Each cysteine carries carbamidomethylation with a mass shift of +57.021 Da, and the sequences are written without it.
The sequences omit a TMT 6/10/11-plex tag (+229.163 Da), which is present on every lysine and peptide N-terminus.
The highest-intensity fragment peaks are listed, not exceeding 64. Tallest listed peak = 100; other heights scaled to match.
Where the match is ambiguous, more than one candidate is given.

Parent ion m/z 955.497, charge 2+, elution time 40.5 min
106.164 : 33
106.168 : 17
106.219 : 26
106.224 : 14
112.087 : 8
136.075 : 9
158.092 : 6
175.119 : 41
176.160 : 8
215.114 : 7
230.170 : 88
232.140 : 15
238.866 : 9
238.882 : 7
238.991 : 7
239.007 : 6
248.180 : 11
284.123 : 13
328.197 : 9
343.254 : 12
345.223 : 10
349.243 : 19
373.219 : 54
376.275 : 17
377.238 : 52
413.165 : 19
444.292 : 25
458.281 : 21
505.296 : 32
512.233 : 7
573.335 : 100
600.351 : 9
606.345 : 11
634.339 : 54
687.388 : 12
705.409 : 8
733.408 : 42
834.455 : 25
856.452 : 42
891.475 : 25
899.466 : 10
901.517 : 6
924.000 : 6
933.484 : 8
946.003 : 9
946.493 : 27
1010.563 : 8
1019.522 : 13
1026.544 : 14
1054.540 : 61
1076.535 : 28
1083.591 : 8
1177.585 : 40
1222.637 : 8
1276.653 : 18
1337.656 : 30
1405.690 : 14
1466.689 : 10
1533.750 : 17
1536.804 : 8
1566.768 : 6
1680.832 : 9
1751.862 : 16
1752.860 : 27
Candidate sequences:
1) FQEVTGYPADEVIGR - 99%
Modified residues: only the fixed ones
Neutral mass: 1908.979 Da
Order not fixed by the main ion series: P8-A9
Peak annotations: 112.087: imm(R-NH3), 136.075: imm(Y), 158.092: y1-NH3, 175.119: y1, 215.114: y2-NH3, 230.170: whole tag, 232.140: y2, 284.123: int(PAD), 328.197: y3-NH3, 345.223: y3, 349.243: a1, 377.238: b1, 413.165: int(PADE), 444.292: y4, 505.296: b2, 512.233: int(PADEV), 573.335: y5, 606.345: a3, 634.339: b3, 705.409: a4, 733.408: b4, 834.455: b5, 856.452: y8, 891.475: b6, 946.493: precursor-H2O^2+, 1019.522: y9, 1026.544: a7, 1054.540: b7, 1076.535: y10, 1177.585: y11, 1222.637: b9, 1276.653: y12, 1337.656: b10, 1405.690: y13, 1466.689: b11, 1533.750: y14

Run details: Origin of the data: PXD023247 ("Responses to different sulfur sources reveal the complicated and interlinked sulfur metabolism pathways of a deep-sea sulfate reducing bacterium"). This one is from Oceanidesulfovibrio marinus. Digestion of the proteins employed trypsin. The instrument was Q Exactive Plus, and the fragmentation method was HCD.